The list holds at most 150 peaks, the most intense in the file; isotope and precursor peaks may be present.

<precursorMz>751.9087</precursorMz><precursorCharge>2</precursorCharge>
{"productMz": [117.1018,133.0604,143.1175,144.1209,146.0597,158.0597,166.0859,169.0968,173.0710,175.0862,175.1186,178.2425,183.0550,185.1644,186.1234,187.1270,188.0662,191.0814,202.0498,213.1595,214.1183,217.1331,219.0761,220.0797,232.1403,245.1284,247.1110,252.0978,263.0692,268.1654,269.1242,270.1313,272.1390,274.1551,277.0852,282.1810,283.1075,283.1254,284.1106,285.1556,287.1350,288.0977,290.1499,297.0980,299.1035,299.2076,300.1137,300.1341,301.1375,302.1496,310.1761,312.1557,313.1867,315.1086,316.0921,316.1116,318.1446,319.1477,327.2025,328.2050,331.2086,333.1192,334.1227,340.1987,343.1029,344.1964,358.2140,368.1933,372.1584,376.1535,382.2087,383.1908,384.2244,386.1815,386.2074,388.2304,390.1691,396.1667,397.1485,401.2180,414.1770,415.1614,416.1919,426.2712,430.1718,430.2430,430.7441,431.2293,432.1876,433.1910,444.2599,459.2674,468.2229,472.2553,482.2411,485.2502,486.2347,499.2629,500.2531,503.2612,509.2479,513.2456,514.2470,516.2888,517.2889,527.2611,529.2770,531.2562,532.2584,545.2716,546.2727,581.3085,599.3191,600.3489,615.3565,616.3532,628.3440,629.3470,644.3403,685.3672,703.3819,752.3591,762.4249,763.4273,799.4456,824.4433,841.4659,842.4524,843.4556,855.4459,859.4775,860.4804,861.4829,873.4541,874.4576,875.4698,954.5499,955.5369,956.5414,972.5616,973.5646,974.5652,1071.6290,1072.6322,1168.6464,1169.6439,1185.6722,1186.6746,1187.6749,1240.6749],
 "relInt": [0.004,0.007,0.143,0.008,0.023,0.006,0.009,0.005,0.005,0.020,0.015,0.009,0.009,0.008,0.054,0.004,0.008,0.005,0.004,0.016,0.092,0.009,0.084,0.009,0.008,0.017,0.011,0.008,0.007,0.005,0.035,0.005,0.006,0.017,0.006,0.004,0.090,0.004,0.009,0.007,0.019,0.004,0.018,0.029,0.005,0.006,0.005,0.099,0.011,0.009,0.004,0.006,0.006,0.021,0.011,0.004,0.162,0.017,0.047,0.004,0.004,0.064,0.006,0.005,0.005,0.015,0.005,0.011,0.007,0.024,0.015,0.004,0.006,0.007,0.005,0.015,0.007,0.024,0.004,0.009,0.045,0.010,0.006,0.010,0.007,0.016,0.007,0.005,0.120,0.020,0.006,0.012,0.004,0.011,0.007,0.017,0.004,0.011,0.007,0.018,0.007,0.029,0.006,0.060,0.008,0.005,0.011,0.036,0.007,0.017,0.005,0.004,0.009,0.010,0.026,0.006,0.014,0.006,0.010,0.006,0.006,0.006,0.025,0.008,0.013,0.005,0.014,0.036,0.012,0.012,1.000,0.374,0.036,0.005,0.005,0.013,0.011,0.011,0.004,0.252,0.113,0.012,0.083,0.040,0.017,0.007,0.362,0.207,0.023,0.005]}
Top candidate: (-17.03)-QAGKYLVTLQVDGK (45%)
Observed mass: 1501.803 Da
Ion assignments:
185.16,int LV-CO
186.12,y(2)-H2O
187.13,y(2)-H2O 13C
213.16,int LV
368.19,b(4)
430.24,y(8) 2+
430.74,y(8) 2+ 13C
513.25,b(5)-H2O
514.25,b(5)-H2O 13C
531.26,b(5)
532.26,b(5) 13C
644.34,b(6)
841.47,y(8)-H2O
842.45,y(8)-NH3
843.46,y(8)-NH3 13C
859.48,y(8)
860.48,y(8) 13C
861.48,y(8) 13C2
954.55,y(9)-H2O
955.54,y(9)-NH3
956.54,y(9)-NH3 13C
972.56,y(9)
973.56,y(9) 13C
974.57,y(9) 13C2

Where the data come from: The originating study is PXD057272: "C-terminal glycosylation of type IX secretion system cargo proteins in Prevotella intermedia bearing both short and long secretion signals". The sample was taken from Prevotella intermedia ATCC 25611 = DSM 20706. Protease used: trypsin. Instrument: Orbitrap Fusion Lumos.